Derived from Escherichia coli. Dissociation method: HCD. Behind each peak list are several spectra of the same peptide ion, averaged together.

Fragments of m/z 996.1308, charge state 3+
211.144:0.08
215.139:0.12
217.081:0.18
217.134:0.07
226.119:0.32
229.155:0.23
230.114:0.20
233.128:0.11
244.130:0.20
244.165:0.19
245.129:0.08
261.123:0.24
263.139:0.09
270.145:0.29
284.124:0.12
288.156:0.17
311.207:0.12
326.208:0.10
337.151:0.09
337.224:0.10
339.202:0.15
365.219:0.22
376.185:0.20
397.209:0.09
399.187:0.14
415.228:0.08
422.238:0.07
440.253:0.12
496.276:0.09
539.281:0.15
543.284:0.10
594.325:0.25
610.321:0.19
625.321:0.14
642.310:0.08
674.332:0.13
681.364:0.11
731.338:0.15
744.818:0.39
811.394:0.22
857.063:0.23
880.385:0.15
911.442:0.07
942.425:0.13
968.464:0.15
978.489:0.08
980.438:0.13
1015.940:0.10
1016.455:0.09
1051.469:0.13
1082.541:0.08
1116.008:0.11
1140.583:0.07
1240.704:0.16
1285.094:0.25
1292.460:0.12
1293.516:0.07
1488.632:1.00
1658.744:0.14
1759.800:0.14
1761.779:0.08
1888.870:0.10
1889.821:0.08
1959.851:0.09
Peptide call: SLSEPGALEAAAETGLPVC(+119.00)LM(+15.99)HMQGNPK, good
Monoisotopic mass: 2985.3704 Da | Matched intensity: 17% | Bond coverage: 10 of 27 | Order taken from the database: S1-S3, E4-A7, L8-A10, E13-V18, C19-M21, G25-N26, P27-K28
Annotation: y2 (244.165), b3-H2O (270.145), b3 (288.156), b4-H2O (399.187), y4 (415.228), y5 (543.284), b7 (642.310), y6 (674.332), y7 (811.394), y18++ (1016.455), y10 (1293.516), y16 (1889.821)